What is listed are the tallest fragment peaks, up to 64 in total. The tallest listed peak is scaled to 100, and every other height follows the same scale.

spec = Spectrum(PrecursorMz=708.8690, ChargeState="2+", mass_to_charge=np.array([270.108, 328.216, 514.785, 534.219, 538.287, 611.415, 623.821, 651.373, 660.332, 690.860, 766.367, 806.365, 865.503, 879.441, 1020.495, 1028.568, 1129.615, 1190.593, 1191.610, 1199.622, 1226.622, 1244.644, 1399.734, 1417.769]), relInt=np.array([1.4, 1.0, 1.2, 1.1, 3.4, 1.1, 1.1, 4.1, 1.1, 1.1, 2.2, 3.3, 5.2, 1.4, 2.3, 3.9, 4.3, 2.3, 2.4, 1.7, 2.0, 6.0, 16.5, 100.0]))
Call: ATDTYK[hydroxyisobutyryl]LYVEK (0.90)
Precursor mass error: +3.6 ppm
Matched intensity: 21%
Bonds covered: 6 of 10
Protein: F-BAR domain only protein 2 (Fcho2, Q3UQN2)
Protein positions: 173-183
Neutral mass: 1415.723 Da
Matched peaks: 270.108: b3-H2O, 514.785: y7^2+, 534.219: b5-H2O, 538.287: y4, 651.373: y5, 766.367: b6, 865.503: y6, 879.441: b7, 1028.568: y7, 1129.615: y8, 1226.622: y9-H2O, 1244.644: y9

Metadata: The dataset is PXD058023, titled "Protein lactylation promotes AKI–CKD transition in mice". The material is from Mus musculus. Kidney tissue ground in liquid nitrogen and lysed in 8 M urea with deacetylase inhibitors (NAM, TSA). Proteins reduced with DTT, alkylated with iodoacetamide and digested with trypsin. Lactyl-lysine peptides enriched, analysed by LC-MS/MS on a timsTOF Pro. Sample details: material: kidney. The protein sample was treated with trypsin for digestion. The experiment used timsTOF Pro as its mass spectrometer. The peak lists were processed by MaxQuant, which moves fragments of known charge to their 1+ m/z.